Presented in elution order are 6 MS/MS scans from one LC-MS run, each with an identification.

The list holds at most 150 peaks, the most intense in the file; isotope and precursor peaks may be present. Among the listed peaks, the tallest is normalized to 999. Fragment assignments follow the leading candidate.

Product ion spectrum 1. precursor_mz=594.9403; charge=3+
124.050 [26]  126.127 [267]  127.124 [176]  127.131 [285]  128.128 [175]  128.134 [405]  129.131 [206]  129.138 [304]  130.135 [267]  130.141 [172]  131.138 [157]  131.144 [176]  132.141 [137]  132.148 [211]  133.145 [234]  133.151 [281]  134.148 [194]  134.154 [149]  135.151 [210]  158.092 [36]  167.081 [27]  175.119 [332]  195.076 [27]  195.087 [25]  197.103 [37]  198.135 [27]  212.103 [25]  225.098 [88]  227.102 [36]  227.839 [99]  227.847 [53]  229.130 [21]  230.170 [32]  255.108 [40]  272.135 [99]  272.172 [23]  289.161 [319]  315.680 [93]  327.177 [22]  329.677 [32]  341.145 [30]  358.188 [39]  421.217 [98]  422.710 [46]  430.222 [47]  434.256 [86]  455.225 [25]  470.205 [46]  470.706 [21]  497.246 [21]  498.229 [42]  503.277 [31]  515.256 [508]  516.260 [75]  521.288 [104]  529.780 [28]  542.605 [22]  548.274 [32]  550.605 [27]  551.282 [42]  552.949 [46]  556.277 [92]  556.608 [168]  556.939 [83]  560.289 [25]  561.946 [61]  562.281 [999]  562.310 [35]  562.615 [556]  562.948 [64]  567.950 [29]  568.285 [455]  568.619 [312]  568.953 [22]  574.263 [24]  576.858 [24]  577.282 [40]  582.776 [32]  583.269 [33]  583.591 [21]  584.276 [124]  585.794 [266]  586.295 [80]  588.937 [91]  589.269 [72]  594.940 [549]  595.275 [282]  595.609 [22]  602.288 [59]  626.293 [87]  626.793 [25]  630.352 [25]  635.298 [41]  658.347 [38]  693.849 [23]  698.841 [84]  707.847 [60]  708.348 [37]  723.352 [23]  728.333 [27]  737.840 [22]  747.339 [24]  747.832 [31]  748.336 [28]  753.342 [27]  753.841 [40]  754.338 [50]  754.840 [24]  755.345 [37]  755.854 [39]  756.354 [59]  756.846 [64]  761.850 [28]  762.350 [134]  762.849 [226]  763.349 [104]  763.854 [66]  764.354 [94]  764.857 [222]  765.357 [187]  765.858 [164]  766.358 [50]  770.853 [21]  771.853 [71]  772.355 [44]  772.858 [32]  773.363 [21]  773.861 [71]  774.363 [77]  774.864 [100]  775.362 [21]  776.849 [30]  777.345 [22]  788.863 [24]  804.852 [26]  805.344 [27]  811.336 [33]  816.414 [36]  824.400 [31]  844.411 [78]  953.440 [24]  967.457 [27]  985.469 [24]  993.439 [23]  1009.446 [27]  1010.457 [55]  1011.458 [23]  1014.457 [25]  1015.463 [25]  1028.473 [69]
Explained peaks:
175.119	y1
289.161	y2
515.256	y4
470.205	y7(2+)
434.256	b1
521.288	b2
658.347	b3
329.677	b3(2+)
358.188	b4(2+)
844.411	b5
422.710	b5(2+)
551.282	b7(2+)
747.832	b10(2+)
804.852	b11(2+)
158.092	y1-NH3
272.135	y2-NH3
497.246	y4-H2O
498.229	y4-NH3
584.276	y5-H3PO4
421.217	y7-H3PO4(2+)
582.776	y10-H3PO4(2+)
626.293	y11-H3PO4(2+)
503.277	b2-H2O
585.794	b8-H3PO4(2+)
698.841	b10-H3PO4(2+)
630.352	a3
816.414	a5
562.281	parent-H3PO4(3+)
588.937	parent-H2O(3+)
594.940	parent(3+)
195.087	internal HG
197.103	internal SH-CO
225.098	internal SH
227.102	internal PE
341.145	internal PEN
126.127	reporter ion
127.124	reporter ion
127.131	reporter ion
128.128	reporter ion
128.134	reporter ion
129.131	reporter ion
129.138	reporter ion
130.135	reporter ion
130.141	reporter ion
131.138	reporter ion
131.144	reporter ion
132.141	reporter ion
132.148	reporter ion
133.145	reporter ion
133.151	reporter ion
134.148	reporter ion
134.154	reporter ion
135.151	reporter ion
470.706	y7(2+) M+1
516.260	y4 M+1
562.615	parent-H3PO4(3+) M+1
562.948	parent-H3PO4(3+) M+2
586.295	b8-H3PO4(2+) M+1
589.269	parent-H2O(3+) M+1
595.275	parent(3+) M+1
595.609	parent(3+) M+2
626.793	y11-H3PO4(2+) M+1
748.336	b10(2+) M+1
Likeliest peptide: [TMTpro]-ESHGETRS[Phospho]PENR
Match probability: 98%
Mods: a TMTpro tag on the N-terminus and phosphorylation on S8; Elemental formula: C62[13C]7H113N22[15N]2O29P; Precursor mass error: -1.6 ppm; Residues whose order the peaks leave open: T6-R7, P9-E10

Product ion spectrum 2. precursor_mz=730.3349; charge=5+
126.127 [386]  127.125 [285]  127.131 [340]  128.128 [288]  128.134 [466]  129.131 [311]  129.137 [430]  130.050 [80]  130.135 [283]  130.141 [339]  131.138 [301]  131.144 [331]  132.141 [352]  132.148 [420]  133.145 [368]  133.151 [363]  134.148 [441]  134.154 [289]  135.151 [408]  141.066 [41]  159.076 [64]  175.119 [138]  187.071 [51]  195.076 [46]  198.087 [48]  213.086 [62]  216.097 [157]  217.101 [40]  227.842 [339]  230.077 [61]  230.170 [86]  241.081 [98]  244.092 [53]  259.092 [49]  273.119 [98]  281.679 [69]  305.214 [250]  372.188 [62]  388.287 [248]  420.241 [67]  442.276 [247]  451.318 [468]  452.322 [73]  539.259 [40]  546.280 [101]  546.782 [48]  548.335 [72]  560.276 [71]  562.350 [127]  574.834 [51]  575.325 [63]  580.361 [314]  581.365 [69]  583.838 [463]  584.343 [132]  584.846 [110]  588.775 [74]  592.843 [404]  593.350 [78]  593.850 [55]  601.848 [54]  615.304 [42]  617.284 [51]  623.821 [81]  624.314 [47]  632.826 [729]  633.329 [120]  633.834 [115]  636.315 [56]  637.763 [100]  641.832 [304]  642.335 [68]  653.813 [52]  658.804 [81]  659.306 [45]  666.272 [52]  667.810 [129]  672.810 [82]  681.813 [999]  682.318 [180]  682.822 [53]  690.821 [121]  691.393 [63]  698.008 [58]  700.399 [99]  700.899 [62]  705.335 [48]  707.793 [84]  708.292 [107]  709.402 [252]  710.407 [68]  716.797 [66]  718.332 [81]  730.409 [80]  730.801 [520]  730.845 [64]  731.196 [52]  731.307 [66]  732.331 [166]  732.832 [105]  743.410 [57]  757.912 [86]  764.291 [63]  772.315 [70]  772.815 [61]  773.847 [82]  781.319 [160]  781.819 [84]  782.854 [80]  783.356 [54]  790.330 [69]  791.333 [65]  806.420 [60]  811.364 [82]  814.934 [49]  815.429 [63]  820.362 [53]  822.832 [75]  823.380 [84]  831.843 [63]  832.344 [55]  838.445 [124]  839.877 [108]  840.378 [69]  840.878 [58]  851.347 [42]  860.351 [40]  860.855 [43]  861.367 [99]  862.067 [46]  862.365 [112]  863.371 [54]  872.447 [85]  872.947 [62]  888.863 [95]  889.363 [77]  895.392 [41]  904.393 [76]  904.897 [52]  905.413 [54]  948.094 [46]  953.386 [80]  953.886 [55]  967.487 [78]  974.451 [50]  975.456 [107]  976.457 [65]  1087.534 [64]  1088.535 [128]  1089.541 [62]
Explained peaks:
451.318	y1
580.361	y2
709.402	y3
838.445	y4
967.487	y5
700.399	y6(2+)
757.912	y7(2+)
814.934	y8(2+)
420.241	b1
636.315	b3
637.763	b8(2+)
666.272	b9(2+)
716.797	b10(2+)
781.319	b11(2+)
831.843	b12(2+)
860.351	b13(2+)
888.863	b14(2+)
953.386	b15(2+)
562.350	y2-H2O
281.679	y2-H2O(2+)
691.393	y3-H2O
806.420	y8-NH3(2+)
705.335	b4-H3PO4
820.362	b5-H3PO4
588.775	b8-H3PO4(2+)
617.284	b9-H3PO4(2+)
667.810	b10-H3PO4(2+)
707.793	b10-H2O(2+)
732.331	b11-H3PO4(2+)
772.315	b11-H2O(2+)
782.854	b12-H3PO4(2+)
822.832	b12-H2O(2+)
811.364	b13-H3PO4(2+)
851.347	b13-H2O(2+)
839.877	b14-H3PO4(2+)
904.393	b15-H3PO4(2+)
198.087	internal TGG-H2O
216.097	internal TGG
244.092	internal GGE
305.214	whole tag
126.127	reporter ion
127.125	reporter ion
127.131	reporter ion
128.128	reporter ion
128.134	reporter ion
129.131	reporter ion
129.137	reporter ion
130.135	reporter ion
130.141	reporter ion
131.138	reporter ion
131.144	reporter ion
132.141	reporter ion
132.148	reporter ion
133.145	reporter ion
133.151	reporter ion
134.148	reporter ion
134.154	reporter ion
135.151	reporter ion
217.101	internal TGG M+1
452.322	y1 M+1
581.365	y2 M+1
700.899	y6(2+) M+1
708.292	b10-H2O(2+) M+1
710.407	y3 M+1
732.832	b11-H3PO4(2+) M+1
772.815	b11-H2O(2+) M+1
781.819	b11(2+) M+1
783.356	b12-H3PO4(2+) M+1
815.429	y8(2+) M+1
832.344	b12(2+) M+1
840.378	b14-H3PO4(2+) M+1
840.878	b14-H3PO4(2+) M+2
860.855	b13(2+) M+1
889.363	b14(2+) M+1
904.897	b15-H3PO4(2+) M+1
953.886	b15(2+) M+1
Likeliest peptide: [TMTpro]-DTDS[Phospho]DREAGTETGGENNDK[TMTpro]EEEEK[TMTpro]
Match probability: 85%
Mods: a TMTpro tag on the N-terminus, phosphorylation on S4, a TMTpro tag on K19 and a TMTpro tag on K24; Elemental formula: C125[13C]21H235N34[15N]6O65P; Precursor mass error: -5.4 ppm; Residues whose order the peaks leave open: T2-D3, S4-A8

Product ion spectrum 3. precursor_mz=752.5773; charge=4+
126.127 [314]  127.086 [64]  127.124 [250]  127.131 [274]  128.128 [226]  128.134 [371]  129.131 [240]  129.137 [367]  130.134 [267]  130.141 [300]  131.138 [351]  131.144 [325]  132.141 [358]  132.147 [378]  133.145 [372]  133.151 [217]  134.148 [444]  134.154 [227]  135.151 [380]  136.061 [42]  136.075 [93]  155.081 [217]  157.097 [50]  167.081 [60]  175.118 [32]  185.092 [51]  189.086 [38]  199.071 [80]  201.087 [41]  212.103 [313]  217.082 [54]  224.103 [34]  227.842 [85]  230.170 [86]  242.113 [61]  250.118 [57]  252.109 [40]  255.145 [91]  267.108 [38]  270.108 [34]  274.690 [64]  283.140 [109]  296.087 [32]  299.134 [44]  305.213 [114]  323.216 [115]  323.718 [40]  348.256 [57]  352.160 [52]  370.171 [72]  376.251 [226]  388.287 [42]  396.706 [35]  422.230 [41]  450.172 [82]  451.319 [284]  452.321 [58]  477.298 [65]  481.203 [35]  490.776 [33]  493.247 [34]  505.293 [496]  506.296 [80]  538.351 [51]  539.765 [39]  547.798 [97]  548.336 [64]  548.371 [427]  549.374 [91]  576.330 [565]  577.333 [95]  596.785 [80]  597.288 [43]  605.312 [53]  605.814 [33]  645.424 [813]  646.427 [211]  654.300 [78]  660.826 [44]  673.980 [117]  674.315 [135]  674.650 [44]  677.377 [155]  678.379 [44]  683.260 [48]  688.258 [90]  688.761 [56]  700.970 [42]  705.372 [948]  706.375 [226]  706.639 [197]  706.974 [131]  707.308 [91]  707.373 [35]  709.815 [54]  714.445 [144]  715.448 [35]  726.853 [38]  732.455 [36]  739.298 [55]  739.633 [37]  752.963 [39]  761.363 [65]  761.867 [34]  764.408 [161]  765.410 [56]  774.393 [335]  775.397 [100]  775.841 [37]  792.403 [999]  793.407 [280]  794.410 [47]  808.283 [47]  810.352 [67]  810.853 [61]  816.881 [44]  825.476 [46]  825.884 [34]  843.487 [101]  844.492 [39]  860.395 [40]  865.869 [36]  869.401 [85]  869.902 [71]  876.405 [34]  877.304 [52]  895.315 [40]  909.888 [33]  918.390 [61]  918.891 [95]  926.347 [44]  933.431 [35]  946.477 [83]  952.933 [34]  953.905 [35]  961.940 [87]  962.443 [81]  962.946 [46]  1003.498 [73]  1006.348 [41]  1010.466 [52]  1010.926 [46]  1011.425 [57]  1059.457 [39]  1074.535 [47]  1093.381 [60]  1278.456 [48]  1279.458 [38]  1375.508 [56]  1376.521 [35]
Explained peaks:
451.319	y1
548.371	y2
274.690	y2(2+)
645.424	y3
323.216	y3(2+)
539.765	y6(2+)
596.785	y8(2+)
654.300	y9(2+)
775.841	y11(2+)
739.298	y18(3+)
376.251	b1
505.293	b2
576.330	b3
705.372	b4
792.403	b5
946.477	b7
1003.498	b8
1074.535	b9
714.445	y4-H3PO4
794.410	y4-H2O
843.487	y5-H3PO4
490.776	y6-H3PO4(2+)
547.798	y8-H3PO4(2+)
605.312	y9-H3PO4(2+)
709.815	y10-NH3(2+)
726.853	y11-H3PO4(2+)
810.352	y12-H3PO4(2+)
918.390	y14-H3PO4(2+)
953.905	y15-H3PO4(2+)
1010.926	y17-H3PO4(2+)
1059.457	y18-H3PO4(2+)
774.393	b5-H2O
348.256	a1
477.298	a2
548.336	a3
677.377	a4
764.408	a5
127.086	internal PG-CO
155.081	internal PG
157.097	internal SP-CO
167.081	internal SP-H2O
185.092	internal SP
189.086	internal ES-CO
199.071	internal ES-H2O
201.087	internal EA
212.103	internal PGG
217.082	internal ES
224.103	internal SPG-H2O
242.113	internal SPG
252.109	internal GGH
267.108	internal HE
283.140	internal PGGA
299.134	internal SPGG
370.171	internal PGGAS
305.213	whole tag
126.127	reporter ion
127.124	reporter ion
127.131	reporter ion
128.128	reporter ion
128.134	reporter ion
129.131	reporter ion
129.137	reporter ion
130.134	reporter ion
130.141	reporter ion
131.138	reporter ion
131.144	reporter ion
132.141	reporter ion
132.147	reporter ion
133.145	reporter ion
133.151	reporter ion
134.148	reporter ion
134.154	reporter ion
135.151	reporter ion
323.718	y3(2+) M+1
452.321	y1 M+1
506.296	b2 M+1
549.374	y2 M+1
577.333	b3 M+1
597.288	y8(2+) M+1
605.814	y9-H3PO4(2+) M+1
646.427	y3 M+1
678.379	a4 M+1
706.375	b4 M+1
715.448	y4-H3PO4 M+1
739.633	y18(3+) M+1
765.410	a5 M+1
775.397	b5-H2O M+1
793.407	b5 M+1
810.853	y12-H3PO4(2+) M+1
844.492	y5-H3PO4 M+1
918.891	y14-H3PO4(2+) M+1
1011.425	y17-H3PO4(2+) M+1
Likeliest peptide: [TMTpro]-AEAESPGGASES[Phospho]DQDGGHES[Phospho]PPK[TMTpro]
Match probability: 90%
Alternatives: [TMTpro]-AEAESPGGAS[Phospho]ESDQDGGHES[Phospho]PPK[TMTpro] (10%)
Mods: a TMTpro tag on the N-terminus, phosphorylation on S12, phosphorylation on S20 and a TMTpro tag on K23; Elemental formula: C105[13C]14H187N29[15N]4O53P2; Precursor mass error: +0.8 ppm; Residues whose order the peaks leave open: P6-G7, S10-S12, D13-Q14, H18-S20

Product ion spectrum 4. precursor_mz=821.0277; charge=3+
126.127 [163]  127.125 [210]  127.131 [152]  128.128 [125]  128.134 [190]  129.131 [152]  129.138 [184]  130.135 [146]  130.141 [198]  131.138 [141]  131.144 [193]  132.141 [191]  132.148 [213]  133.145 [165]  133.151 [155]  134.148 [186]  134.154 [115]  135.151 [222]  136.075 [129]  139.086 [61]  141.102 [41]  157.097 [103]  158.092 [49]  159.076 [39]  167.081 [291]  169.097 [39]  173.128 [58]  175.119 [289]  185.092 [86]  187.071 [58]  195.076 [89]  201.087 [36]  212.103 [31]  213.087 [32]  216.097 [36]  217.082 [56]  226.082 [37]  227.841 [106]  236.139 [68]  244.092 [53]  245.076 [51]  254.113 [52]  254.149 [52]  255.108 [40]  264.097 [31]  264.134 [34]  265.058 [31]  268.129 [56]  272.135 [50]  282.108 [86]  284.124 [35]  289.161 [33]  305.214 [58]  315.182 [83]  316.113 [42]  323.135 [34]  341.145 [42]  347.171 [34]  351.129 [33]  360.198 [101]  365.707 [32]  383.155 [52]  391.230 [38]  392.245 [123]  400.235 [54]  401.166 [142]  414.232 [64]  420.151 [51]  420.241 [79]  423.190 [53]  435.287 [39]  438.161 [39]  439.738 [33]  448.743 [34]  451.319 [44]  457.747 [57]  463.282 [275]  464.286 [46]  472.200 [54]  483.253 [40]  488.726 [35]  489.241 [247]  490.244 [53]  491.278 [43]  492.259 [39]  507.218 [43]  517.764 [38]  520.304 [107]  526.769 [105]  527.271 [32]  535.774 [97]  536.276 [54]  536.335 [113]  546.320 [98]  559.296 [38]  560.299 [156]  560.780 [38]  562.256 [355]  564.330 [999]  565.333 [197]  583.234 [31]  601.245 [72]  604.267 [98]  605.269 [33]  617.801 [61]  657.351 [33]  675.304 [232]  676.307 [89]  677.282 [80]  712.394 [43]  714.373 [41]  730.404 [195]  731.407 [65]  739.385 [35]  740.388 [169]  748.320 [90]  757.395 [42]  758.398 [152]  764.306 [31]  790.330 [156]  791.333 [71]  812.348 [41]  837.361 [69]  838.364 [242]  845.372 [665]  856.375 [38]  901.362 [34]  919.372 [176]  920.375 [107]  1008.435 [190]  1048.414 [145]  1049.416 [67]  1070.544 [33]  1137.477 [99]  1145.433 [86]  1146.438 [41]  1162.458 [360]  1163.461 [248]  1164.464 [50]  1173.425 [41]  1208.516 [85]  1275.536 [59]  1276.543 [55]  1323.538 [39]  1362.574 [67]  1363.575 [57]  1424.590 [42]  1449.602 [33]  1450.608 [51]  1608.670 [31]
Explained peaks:
175.119	y1
289.161	y2
360.198	y3
489.241	y4
604.267	y5
675.304	y6
790.330	y7
919.372	y8
1048.414	y9
1162.458	y10
1275.536	y11
1362.574	y12
1449.602	y13
392.245	b1
463.282	b2
564.330	b3
158.092	y1-NH3
272.135	y2-NH3
901.362	y8-H2O
1145.433	y10-NH3
546.320	b3-H2O
730.404	b5-H3PO4
435.287	a2
536.335	a3
316.113	internal EDA
305.214	whole tag
126.127	reporter ion
127.125	reporter ion
127.131	reporter ion
128.128	reporter ion
128.134	reporter ion
129.131	reporter ion
129.138	reporter ion
130.135	reporter ion
130.141	reporter ion
131.138	reporter ion
131.144	reporter ion
132.141	reporter ion
132.148	reporter ion
133.145	reporter ion
133.151	reporter ion
134.148	reporter ion
134.154	reporter ion
135.151	reporter ion
464.286	b2 M+1
490.244	y4 M+1
565.333	b3 M+1
605.269	y5 M+1
676.307	y6 M+1
731.407	b5-H3PO4 M+1
791.333	y7 M+1
920.375	y8 M+1
1049.416	y9 M+1
1146.438	y10-NH3 M+1
1163.461	y10 M+1
1164.464	y10 M+2
1276.543	y11 M+1
1363.575	y12 M+1
1450.608	y13 M+1
Likeliest peptide: [TMTpro]-SATPS[Phospho]PSSSINEEDADEANR
Match probability: 98%
Mods: a TMTpro tag on the N-terminus and phosphorylation on S5; Elemental formula: C89[13C]7H155N26[15N]2O45P; Precursor mass error: -0.1 ppm; Residues whose order the peaks leave open: P4-S7

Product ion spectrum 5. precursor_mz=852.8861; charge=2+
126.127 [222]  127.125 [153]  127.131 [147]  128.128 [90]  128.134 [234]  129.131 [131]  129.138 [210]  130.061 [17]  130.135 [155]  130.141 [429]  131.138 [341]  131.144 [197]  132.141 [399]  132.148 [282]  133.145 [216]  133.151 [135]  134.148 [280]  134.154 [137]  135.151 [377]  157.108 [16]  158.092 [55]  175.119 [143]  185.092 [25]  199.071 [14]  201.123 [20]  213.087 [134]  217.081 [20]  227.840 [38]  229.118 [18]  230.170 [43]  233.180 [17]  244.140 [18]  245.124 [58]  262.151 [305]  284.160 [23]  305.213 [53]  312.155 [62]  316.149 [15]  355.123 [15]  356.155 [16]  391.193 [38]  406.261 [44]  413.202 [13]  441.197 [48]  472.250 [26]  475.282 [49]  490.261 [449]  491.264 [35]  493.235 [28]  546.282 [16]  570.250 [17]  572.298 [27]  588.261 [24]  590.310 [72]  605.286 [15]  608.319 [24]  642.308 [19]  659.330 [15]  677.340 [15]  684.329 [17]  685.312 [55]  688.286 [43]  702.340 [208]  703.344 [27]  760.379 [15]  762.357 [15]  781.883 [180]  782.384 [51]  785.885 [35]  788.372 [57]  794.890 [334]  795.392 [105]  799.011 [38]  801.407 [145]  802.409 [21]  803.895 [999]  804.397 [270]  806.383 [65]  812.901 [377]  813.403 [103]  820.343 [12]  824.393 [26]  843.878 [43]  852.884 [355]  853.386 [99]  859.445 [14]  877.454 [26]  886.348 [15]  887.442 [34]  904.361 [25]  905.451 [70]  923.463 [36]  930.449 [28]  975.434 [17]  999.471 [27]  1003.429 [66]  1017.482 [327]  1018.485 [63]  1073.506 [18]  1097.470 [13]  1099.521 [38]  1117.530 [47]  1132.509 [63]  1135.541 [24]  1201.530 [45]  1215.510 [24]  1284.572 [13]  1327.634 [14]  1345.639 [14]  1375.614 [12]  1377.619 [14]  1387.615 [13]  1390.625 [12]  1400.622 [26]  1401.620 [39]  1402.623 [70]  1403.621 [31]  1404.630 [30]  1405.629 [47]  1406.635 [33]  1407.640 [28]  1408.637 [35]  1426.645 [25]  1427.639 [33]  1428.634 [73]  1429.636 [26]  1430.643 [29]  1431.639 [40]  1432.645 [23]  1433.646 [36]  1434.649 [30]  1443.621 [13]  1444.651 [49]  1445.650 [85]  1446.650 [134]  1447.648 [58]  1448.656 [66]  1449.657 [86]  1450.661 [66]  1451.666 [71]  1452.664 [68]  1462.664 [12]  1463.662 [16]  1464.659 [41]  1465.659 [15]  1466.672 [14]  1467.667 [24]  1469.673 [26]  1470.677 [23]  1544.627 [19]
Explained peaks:
175.119	y1
262.151	y2
391.193	y3
490.261	y4
605.286	y5
702.340	y6
801.407	y7
930.449	y8
1017.482	y9
1132.509	y10
406.261	b1
688.286	b3
904.361	b5
1003.429	b6
1215.510	b8
1443.621	b10
157.108	y1-H2O
158.092	y1-NH3
244.140	y2-H2O
245.124	y2-NH3
472.250	y4-H2O
588.261	y5-NH3
684.329	y6-H2O
685.312	y6-NH3
999.471	y9-H2O
1201.530	y11-H3PO4
475.282	b2-H3PO4
590.310	b3-H3PO4
677.340	b4-H3PO4
806.383	b5-H3PO4
886.348	b5-H2O
905.451	b6-H3PO4
1117.530	b8-H3PO4
1345.639	b10-H3PO4
975.434	a6
803.895	parent-H3PO4(2+)
843.878	parent-H2O(2+)
852.884	parent(2+)
185.092	internal PD-CO
199.071	internal SE-H2O
201.123	internal EV-CO
213.087	internal PD
217.081	internal SE
229.118	internal EV
312.155	internal VPD
316.149	internal SEV
413.202	internal SEVP
441.197	internal EVPD
305.213	whole tag
126.127	reporter ion
127.125	reporter ion
127.131	reporter ion
128.128	reporter ion
128.134	reporter ion
129.131	reporter ion
129.138	reporter ion
130.135	reporter ion
130.141	reporter ion
131.138	reporter ion
131.144	reporter ion
132.141	reporter ion
132.148	reporter ion
133.145	reporter ion
133.151	reporter ion
134.148	reporter ion
134.154	reporter ion
135.151	reporter ion
491.264	y4 M+1
703.344	y6 M+1
802.409	y7 M+1
804.397	parent-H3PO4(2+) M+1
853.386	parent(2+) M+1
1018.485	y9 M+1
Likeliest peptide: [TMTpro]-TS[Phospho]DSEVPDVESR
Match probability: 99%
Mods: a TMTpro tag on the N-terminus and phosphorylation on S2; Elemental formula: C60[13C]7H111N16[15N]2O31P; Precursor mass error: +0.0 ppm; Residues whose order the peaks leave open: none

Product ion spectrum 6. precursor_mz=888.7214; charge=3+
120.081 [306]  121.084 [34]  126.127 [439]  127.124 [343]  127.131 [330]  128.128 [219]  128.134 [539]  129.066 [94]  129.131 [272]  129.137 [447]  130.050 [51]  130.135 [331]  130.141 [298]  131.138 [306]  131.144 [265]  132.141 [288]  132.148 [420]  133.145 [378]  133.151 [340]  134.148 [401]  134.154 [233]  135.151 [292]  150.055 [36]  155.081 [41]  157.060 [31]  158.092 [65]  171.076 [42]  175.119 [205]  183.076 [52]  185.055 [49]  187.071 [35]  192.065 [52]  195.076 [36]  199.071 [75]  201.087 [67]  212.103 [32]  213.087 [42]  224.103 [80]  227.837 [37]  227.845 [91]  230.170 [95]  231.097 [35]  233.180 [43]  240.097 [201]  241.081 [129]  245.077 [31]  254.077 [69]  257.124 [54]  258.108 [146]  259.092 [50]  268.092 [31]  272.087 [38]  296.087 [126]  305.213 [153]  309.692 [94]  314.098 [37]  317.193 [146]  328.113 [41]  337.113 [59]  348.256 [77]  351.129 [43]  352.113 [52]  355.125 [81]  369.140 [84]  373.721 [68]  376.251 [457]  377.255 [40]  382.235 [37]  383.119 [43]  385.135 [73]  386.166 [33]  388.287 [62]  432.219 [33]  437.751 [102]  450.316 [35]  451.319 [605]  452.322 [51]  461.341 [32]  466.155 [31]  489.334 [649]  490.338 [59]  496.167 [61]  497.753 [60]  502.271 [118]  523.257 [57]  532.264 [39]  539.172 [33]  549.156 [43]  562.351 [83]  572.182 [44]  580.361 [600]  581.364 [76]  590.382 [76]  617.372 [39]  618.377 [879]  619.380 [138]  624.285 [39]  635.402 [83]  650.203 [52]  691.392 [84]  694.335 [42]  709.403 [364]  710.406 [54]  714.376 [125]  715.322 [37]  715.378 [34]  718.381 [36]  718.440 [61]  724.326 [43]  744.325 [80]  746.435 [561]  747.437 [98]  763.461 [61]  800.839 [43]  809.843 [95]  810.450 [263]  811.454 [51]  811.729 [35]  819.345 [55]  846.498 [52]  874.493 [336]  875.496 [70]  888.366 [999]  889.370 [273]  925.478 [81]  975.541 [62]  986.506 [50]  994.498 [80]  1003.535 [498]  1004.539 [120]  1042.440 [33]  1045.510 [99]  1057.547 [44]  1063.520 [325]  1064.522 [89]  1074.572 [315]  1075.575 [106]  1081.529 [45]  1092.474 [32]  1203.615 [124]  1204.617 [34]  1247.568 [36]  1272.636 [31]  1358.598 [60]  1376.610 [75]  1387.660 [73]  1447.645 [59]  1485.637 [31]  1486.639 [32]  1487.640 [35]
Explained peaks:
451.319	y1
580.361	y2
709.403	y3
810.450	y4
925.478	y5
1092.474	y6
376.251	b1
489.334	b2
618.377	b3
746.435	b4
874.493	b5
1003.535	b6
1074.572	b7
1203.615	b8
1485.637	b10
562.351	y2-H2O
691.392	y3-H2O
994.498	y6-H3PO4
497.753	y6-H3PO4(2+)
1081.529	y7-H3PO4
986.506	b6-NH3
1057.547	b7-NH3
1272.636	b9-H3PO4
1387.660	b10-H3PO4
348.256	a1
461.341	a2
590.382	a3
718.440	a4
846.498	a5
975.541	a6
183.076	internal EA-H2O
201.087	internal EA
213.087	internal TE-H2O
231.097	internal TE
240.097	internal EQ-H2O
241.081	internal EE-H2O
257.124	internal QQ
258.108	internal EQ
259.092	internal EE
386.166	internal EQQ
305.213	whole tag
126.127	reporter ion
127.124	reporter ion
127.131	reporter ion
128.128	reporter ion
128.134	reporter ion
129.131	reporter ion
129.137	reporter ion
130.135	reporter ion
130.141	reporter ion
131.138	reporter ion
131.144	reporter ion
132.141	reporter ion
132.148	reporter ion
133.145	reporter ion
133.151	reporter ion
134.148	reporter ion
134.154	reporter ion
135.151	reporter ion
377.255	b1 M+1
452.322	y1 M+1
490.338	b2 M+1
581.364	y2 M+1
619.380	b3 M+1
710.406	y3 M+1
747.437	b4 M+1
811.454	y4 M+1
875.496	b5 M+1
1004.539	b6 M+1
1075.575	b7 M+1
1204.617	b8 M+1
1486.639	b10 M+1
1487.640	b10 M+2
Likeliest peptide: [TMTpro]-ALEQQEAES[Phospho]DSS[Phospho]DTEEK[TMTpro]
Match probability: 85%
Alternatives: [TMTpro]-ALEQQEAES[Phospho]DS[Phospho]SDTEEK[TMTpro] (10%)
Mods: a TMTpro tag on the N-terminus, phosphorylation on S9, phosphorylation on S12 and a TMTpro tag on K17; Elemental formula: C90[13C]14H170N22[15N]4O50P2; Precursor mass error: +1.4 ppm; Residues whose order the peaks leave open: S9-D10

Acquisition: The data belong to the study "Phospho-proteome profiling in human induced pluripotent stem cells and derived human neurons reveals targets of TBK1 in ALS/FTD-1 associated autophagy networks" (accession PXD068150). The specimen is from Homo sapiens. Recorded for this sample: method: TMTpro 18-plex, Orbitrap HCD MS2. Proteins were cut into peptides with trypsin. Method used for fragmentation: HCD.